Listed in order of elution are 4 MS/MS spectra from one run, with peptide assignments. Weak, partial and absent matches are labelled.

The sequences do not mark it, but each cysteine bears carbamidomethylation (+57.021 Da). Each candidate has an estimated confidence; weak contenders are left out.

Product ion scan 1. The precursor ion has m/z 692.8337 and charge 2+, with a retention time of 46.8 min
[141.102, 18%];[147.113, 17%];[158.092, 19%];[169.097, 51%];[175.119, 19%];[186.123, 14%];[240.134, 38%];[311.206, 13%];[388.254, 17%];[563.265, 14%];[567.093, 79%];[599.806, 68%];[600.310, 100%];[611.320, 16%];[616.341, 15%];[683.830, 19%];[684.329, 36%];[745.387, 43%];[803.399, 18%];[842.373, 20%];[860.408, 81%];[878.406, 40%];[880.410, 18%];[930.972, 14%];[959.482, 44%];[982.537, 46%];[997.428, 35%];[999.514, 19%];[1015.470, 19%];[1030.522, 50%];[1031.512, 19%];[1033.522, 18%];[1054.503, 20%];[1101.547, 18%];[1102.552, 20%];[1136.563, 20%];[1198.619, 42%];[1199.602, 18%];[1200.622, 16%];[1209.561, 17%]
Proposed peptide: N(+0.98)APAAVDEGSISPR 0.80 / NAPAAVDEGSISPR selected as M+1 0.10
The 1 Da shift has two readings: isotope or deamidation.
From protein: DNA excision repair protein ERCC-5 (ERCC5, P28715)
Species: Homo sapiens
Assignments for the leading candidate:
- y1, 175.119
- y6, 616.341
- y7, 745.387
- y8, 860.408
- y9, 959.482
- y10, 1030.522
- y11, 1101.547
- y12, 1198.619
- y12^2+, 599.806
- y1-NH3, 158.092
- prec-H2O^2+, 683.830
- prec-NH3^2+, 684.329
- int(APA), 240.134
- y12^2+ isotope, 600.310
- y11 isotope, 1102.552

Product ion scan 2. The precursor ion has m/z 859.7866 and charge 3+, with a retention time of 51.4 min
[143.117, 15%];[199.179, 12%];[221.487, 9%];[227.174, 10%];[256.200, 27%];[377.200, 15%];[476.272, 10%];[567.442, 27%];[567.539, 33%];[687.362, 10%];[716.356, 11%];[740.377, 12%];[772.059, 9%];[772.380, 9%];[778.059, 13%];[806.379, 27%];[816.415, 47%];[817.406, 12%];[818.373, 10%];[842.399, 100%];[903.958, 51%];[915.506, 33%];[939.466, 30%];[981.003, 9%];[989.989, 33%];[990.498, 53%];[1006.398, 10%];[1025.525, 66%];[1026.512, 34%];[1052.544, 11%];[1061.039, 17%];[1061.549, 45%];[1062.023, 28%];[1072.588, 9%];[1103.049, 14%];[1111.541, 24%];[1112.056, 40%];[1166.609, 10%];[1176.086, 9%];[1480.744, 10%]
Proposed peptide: LLQTAATAAQQGGQANHPTAAVVTEK selected as M+1 0.90
Modifications: none
Share of listed intensity explained: 48%
From protein: Signal transducer and activator of transcription 3 (STAT3, P40763)
Species: Homo sapiens
Assignments:
- y3, 377.200
- y4, 476.272
- y9, 915.506
- y11, 1166.609
- y15^2+, 740.377
- y18^2+, 903.958
- y19^2+, 939.466
- y20^2+, 989.989
- y21^2+, 1025.525
- y22^2+, 1061.039
- y23^2+, 1111.541
- b2, 227.174
- y20-H2O^2+, 981.003
- y22-NH3^2+, 1052.544
- y23-NH3^2+, 1103.049
- a2, 199.179
- y20^2+ isotope, 990.498
- y22^2+ isotope, 1061.549

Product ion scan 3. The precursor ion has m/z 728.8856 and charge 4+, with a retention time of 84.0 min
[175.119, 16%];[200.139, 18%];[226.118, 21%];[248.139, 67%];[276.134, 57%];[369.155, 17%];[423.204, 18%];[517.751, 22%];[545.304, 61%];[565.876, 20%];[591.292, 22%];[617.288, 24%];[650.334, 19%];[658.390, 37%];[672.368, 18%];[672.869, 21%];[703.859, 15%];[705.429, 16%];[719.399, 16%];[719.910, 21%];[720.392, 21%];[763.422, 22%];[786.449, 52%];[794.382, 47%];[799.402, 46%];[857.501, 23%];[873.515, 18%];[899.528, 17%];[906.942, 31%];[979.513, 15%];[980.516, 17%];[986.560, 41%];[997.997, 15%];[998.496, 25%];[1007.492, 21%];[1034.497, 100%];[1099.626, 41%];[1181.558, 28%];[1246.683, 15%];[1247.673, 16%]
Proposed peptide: ERHGVAIYNFQGSGAPQLSLQIGDVVR selected as M+1 0.90
Modifications: none
Share of listed intensity explained: 41%
From protein: Dedicator of cytokinesis protein 2 (DOCK2, Q92608)
Species: Homo sapiens
Assignments:
- y1, 175.119
- y5, 545.304
- y6, 658.390
- y7, 786.449
- y8, 899.528
- y9, 986.560
- y10, 1099.626
- b3, 423.204
- b6, 650.334
- b7, 763.422
- b15^2+, 794.382
- b17^2+, 906.942
- b19-H2O^2+, 997.997
- b19-NH3^2+, 998.496
- int(GAP), 226.118

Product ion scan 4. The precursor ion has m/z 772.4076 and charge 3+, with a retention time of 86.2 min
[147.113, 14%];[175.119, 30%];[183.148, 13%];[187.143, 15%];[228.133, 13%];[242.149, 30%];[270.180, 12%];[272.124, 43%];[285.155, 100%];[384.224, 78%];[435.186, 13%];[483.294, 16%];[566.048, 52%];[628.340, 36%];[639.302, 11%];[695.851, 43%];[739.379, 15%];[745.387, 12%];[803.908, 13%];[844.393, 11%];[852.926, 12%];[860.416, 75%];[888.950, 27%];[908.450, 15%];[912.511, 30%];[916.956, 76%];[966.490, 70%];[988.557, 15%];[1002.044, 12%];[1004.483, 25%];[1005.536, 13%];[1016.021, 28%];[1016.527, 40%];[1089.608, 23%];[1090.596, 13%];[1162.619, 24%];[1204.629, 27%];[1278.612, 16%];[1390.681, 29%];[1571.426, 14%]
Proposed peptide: (+43.01)-LQVVLNESNADTYAGRPLPSK 0.90
Modifications: carbamylation on the N-terminus
Mass error: +4.0 ppm
Share of listed intensity explained: 51%
From protein: Structural maintenance of chromosomes flexible hinge domain-containing protein 1 (SMCHD1, A6NHR9)
Species: Homo sapiens
Assignments:
- y1, 147.113
- y9, 988.557
- y10, 1089.608
- y11, 1204.629
- y16^2+, 860.416
- y17^2+, 916.956
- y18^2+, 966.490
- y19^2+, 1016.021
- b2, 285.155
- b3, 384.224
- b4, 483.294
- y17-NH3^2+, 908.450
- int(QV), 228.133
- y19^2+ isotope, 1016.527

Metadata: Sampled organism(s): Homo sapiens. Experimental condition: strain: NB4; material: cells; medium: RPMI-1640; method: label-free nanoLC-MS/MS, Q Exactive, Top10 HCD. Protease for the digest: trypsin. Dissociation method: HCD.